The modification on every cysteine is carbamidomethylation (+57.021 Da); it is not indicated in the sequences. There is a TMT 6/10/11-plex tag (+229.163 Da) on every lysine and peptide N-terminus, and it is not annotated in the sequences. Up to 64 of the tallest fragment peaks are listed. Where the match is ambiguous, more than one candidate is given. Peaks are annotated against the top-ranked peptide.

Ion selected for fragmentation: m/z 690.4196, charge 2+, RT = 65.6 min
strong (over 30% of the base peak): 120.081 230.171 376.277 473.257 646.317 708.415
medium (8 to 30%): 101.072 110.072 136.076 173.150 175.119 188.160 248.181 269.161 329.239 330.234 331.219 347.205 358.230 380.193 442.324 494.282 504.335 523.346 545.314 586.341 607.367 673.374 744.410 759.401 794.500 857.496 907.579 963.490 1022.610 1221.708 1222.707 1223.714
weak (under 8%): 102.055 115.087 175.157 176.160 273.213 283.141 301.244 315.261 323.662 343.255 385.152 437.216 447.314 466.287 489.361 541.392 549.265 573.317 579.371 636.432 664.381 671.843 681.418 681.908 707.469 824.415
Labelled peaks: 230.17 [whole tag] | 376.28 [y1] | 473.26 [b2] | 120.08 [immonium F] | 523.35 [y2] | 744.41 [b5] | 358.23 [b1] | 857.50 [b6] | 794.50 [y5] | 586.34 [b3] | 907.58 [y6] | 330.23 [a1] | 101.07 [immonium Q] | 673.37 [b4] | 1022.61 [y7] | 681.91 [precursor-NH3^2+] | 636.43 [y3] | 707.47 [y4] | 681.42 [precursor-H2O^2+]
Likeliest peptide: QDISAIFK, confident, 99%
Monoisotopic mass: 1378.8226 Da; Explained intensity: 43%; Organism: Oreochromis niloticus; Observed mass: 1378.825 Da

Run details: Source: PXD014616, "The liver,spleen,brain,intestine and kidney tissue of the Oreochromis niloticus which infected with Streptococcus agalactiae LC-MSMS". Species: Oreochromis niloticus niloticus. Proteins were cut into peptides with trypsin. The mass spectrometer used was Q Exactive, with HCD as the fragmentation method.